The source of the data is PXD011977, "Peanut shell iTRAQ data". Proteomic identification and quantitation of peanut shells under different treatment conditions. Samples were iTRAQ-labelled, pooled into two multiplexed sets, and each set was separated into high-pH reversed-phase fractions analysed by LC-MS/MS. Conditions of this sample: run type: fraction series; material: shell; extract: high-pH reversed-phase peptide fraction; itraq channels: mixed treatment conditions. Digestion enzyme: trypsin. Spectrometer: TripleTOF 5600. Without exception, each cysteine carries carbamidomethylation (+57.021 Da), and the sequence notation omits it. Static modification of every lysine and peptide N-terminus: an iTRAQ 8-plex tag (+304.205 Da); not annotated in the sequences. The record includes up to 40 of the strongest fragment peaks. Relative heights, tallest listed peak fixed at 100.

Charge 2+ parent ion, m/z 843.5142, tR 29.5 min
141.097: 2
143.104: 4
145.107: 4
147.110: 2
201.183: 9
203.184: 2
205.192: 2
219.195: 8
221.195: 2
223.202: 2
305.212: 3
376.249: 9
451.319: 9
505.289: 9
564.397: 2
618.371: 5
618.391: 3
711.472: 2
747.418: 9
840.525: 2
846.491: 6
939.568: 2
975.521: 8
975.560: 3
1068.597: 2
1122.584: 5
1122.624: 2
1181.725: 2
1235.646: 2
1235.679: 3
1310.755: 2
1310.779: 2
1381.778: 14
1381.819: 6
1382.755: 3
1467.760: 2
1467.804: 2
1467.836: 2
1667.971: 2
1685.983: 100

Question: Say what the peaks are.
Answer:
ion	m/z
y1 +K	451.319
y2 +I	564.397
y3 +F	711.472
y4 +E	840.525
y5 +V	939.568
y7 +LE	1181.725
y8 +E	1310.755
b1 +A	376.249
b2 +E	505.289
b3 +L	618.371
b4 +E	747.418
b5 +V	846.491
b6 +E	975.521
b7 +F	1122.584
b8 +I	1235.679
precursor	1685.983
tag ion	305.212

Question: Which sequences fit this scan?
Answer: AELEVEFIK (prob. 99%)

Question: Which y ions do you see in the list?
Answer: y1, y2, y3, y4, y5, y7 and y8.